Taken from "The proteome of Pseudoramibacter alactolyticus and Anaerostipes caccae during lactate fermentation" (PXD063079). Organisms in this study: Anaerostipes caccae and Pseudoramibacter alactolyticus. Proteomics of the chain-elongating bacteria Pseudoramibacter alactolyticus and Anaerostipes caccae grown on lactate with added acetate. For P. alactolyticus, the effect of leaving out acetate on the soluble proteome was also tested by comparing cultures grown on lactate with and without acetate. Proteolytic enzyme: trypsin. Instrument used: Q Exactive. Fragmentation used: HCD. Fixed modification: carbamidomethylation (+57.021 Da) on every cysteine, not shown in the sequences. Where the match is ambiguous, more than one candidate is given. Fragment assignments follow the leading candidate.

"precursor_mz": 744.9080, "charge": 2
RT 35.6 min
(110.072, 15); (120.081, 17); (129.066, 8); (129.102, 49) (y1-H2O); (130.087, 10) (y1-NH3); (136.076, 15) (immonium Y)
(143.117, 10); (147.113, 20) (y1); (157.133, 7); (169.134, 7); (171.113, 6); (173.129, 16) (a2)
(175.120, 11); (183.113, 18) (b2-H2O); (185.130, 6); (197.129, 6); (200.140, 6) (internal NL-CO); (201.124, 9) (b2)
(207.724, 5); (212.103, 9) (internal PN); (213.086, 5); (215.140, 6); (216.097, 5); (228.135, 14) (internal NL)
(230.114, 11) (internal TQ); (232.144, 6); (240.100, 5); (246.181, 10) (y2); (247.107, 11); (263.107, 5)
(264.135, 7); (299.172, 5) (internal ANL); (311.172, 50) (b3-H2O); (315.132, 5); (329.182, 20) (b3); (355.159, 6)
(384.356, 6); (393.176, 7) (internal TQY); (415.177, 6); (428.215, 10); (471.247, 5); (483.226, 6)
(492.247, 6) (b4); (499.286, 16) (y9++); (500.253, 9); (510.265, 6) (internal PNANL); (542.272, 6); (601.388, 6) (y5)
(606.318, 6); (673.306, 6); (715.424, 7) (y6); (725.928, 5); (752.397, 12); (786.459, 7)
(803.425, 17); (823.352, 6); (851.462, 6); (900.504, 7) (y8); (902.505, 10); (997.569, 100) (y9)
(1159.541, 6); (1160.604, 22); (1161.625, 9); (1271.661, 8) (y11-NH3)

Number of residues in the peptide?
It contains 13 residues.

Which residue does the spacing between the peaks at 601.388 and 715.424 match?
Observed 114.036, residue mass 114.043, matched to asparagine (N).

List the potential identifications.
VTQYPNANLLEVK
Probability: 99%